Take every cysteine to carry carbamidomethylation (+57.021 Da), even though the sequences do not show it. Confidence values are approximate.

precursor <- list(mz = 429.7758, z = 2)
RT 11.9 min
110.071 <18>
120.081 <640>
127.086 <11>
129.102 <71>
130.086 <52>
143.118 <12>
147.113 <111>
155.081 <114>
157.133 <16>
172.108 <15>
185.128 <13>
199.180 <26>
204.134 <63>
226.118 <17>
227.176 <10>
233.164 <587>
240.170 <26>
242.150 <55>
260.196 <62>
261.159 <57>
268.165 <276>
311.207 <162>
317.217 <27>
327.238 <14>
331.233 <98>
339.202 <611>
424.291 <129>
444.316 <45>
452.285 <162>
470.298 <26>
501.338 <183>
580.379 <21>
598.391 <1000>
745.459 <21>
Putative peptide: LFPGLAIK (confidence 99%)
Calculated mass: 857.5375 Da | Precursor error: -0.5 ppm | Bond coverage: 7 of 7 | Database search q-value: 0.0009
Marked peaks: 147.113 y_1, 260.196 y_2, 331.233 y_3, 444.316 y_4, 501.338 y_5, 598.391 y_6, 745.459 y_7, 261.159 b_2, 129.102 y_1-H2O, 130.086 y_1-NH3, 233.164 a_2, 127.086 internal PG-CO, 155.081 internal PG, 157.133 internal LA-CO, 185.128 internal LA, 242.150 internal GLA, 268.165 internal PGL, 339.202 internal PGLA, 452.285 internal PGLAI, 120.081 F immonium

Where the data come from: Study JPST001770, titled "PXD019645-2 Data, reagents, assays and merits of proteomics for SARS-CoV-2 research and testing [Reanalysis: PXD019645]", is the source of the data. The digestion used trypsin. Instrument: Orbitrap Fusion Lumos.